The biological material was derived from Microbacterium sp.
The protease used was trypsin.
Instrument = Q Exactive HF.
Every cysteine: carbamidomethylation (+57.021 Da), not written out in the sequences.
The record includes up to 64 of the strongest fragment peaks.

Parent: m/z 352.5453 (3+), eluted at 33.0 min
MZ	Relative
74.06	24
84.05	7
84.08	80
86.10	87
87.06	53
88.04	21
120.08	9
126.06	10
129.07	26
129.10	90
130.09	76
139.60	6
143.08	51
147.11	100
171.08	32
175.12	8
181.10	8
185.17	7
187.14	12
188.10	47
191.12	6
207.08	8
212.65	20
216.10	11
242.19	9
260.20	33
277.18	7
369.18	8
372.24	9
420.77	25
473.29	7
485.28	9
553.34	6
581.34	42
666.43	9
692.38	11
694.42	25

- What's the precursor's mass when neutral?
  1054.614 Da. Working: subtract the proton mass 1.00728 from the m/z, then multiply by 3.

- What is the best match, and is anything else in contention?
  1. NTPDRLVLK [0.99]

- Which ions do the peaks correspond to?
  y1(2+): 74.06
Imm-K-NH3: 84.08
Imm-L/I: 86.10
a1: 87.06
Imm-D: 88.04
y1-H2O: 129.10
y1-NH3: 130.09
y1: 147.11
a2: 188.10
b2: 216.10
y2-H2O: 242.19
y2: 260.20
y6(2+): 372.24
y7(2+): 420.77
int(PDRLV): 581.34
int(PDRLVL): 694.42

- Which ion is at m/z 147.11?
  The identity of the m/z 147.11 peak is y1: the last residue (K), charge 1+.

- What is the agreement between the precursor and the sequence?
  Calc. m/z 352.5451, error +0.5 ppm.

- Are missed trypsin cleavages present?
  1 altogether: after R5.

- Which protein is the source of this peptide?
  50S ribosomal protein L33 (rpmG, A0ACD4B5S9, Microbacterium maritypicum), residues 32 to 40.